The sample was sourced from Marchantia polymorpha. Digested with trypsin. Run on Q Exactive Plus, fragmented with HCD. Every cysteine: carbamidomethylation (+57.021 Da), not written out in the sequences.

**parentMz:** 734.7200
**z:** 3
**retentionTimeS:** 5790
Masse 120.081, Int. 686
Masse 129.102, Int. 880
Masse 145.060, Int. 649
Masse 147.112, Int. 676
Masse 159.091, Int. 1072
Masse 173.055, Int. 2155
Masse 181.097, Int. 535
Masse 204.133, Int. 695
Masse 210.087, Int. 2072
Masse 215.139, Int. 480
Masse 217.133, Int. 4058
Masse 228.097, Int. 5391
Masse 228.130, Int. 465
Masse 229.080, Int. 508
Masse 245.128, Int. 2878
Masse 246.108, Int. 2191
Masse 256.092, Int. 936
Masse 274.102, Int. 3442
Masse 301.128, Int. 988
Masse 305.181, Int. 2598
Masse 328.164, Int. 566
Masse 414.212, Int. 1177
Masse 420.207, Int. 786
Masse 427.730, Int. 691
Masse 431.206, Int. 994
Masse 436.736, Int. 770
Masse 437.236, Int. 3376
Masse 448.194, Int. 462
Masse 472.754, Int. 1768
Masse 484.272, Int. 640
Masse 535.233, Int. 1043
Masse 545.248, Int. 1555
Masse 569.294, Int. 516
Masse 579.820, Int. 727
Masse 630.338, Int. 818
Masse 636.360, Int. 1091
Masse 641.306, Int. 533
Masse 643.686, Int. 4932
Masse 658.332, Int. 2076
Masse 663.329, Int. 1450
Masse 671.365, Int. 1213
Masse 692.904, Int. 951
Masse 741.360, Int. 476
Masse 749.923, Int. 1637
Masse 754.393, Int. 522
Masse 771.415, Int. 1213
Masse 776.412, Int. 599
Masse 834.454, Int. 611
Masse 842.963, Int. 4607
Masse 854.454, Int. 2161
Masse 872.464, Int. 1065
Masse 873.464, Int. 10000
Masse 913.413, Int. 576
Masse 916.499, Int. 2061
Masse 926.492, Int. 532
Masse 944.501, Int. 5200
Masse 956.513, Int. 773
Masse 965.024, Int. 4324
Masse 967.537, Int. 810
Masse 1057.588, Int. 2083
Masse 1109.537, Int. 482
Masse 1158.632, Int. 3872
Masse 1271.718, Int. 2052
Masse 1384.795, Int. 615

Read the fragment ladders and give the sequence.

Precursor record: m/z 734.7200 | charge 3+ | neutral mass 2201.138 Da.

y series (read from the C-terminus; start 19.018, water plus a proton):
y1 147.112: +128.094 = K
y2 204.133: +57.021 = G
y3 305.181: +101.048 = T
y4 420.207: +115.026 = D
y5 535.233: +115.026 = D
y6 663.329: +128.096 = K
y7 776.412: +113.083 = L/I
y8 873.464: +97.052 = P
y9 944.501: +71.037 = A
y10 1057.588: +113.087 = L/I
y11 1158.632: +101.044 = T
y12 1271.718: +113.086 = L/I
y13 1384.795: +113.077 = L/I
MH+ exceeds the last y ion by 817.35, corresponding to an open gap

Reading the b ions from the N-terminus, with a proton (1.007) as the start:
b2 173.055: +172.048 = perhaps D + G (order unknown)
b3 274.102: +101.047 = T

From b 274.102, y 1384.795 and the neutral mass: 544.26 = an open gap

These singly charged ions give only part of the sequence: <172.048>T<544.26>LLTLAPLKDDTGK. L stands for leucine or isoleucine, which have the same mass.

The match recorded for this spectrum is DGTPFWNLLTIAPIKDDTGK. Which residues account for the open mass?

DG accounts for the 172.048 gap (calc. 172.048).
PFWN accounts for the 544.26 gap (calc. 544.243).
The whole peptide comes to 2201.137 Da, against 2201.138 measured.

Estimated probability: 99%
Fragment ions:
873.464: y8
944.501: y9
643.686: y17^3+
842.963: y15^2+
965.024: y17^2+
217.133: int(PF-28)
1158.632: y11
274.102: b3
437.236: y8^2+
245.128: int(PF)
305.181: y3
246.108: a3
173.055: b2
1057.588: y10
658.332: int(PFWNL)
916.499: y16^2+
1271.718: y12
472.754: y9^2+
749.923: y14^2+
545.248: int(PFWN)
663.329: y6
771.415: int(PFWNLL)
414.212: int(WNL)
636.360: y12^2+
159.091: W immonium
535.233: y5
431.206: int(PFW)
301.128: int(WN)
692.904: y13^2+
256.092: b3-18
129.102: y1-18
420.207: y4
956.513: y17-17^2+
579.820: y11^2+
204.133: y2
120.081: F immonium
147.112: y1
145.060: a2
1384.795: y13
834.454: b15^2+
776.412: y7
913.413: b8-18
926.492: y9-18
569.294: int(PIKDD)
215.139: int(LT)
448.194: int(FWN)